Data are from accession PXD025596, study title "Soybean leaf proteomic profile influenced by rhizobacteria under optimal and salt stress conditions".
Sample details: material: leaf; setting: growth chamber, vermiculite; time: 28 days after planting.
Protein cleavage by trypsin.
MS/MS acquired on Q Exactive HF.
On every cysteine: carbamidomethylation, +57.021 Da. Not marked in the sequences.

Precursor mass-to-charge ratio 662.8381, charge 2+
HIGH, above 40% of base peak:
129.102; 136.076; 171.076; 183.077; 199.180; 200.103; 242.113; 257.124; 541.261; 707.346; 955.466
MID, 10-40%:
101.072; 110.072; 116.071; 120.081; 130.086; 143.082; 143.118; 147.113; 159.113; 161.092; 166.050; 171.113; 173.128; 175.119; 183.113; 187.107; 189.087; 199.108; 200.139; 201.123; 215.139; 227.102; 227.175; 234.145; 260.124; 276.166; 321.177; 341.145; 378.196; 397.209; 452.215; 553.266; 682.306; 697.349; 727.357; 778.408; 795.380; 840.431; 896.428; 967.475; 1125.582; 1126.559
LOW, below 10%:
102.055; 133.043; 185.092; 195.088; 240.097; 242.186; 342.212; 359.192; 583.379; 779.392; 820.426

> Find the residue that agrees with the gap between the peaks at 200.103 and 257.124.
The gap amounts to 57.021; the matching residue is glycine (G) at residue mass 57.021.

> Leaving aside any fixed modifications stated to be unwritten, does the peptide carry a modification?
No modifications to list.

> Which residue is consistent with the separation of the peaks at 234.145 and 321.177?
Delta = 87.032; match: serine (S) (residue mass 87.032).

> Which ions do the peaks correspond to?
y1 147.113 | y2 234.145 | y3 321.177 | y4 378.196 | y5 541.261 | y7 727.357 | y9 955.466 | y11 1125.582 | b2 200.103 | b3 257.124 | y1-H2O 129.102 | y1-NH3 130.086 | b2-NH3 183.077 | b3-NH3 240.097 | immonium Q 101.072 | immonium Y 136.076

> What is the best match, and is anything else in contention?
AQGIDISVYGSSK (confidence 99%)
Looks chimeric with: STAVATIETMSSK [z=2] - b2 189.087 | b3 260.124 | b4 359.192 | y4 452.215 | y5 553.266 | y6 682.306 | y9 967.475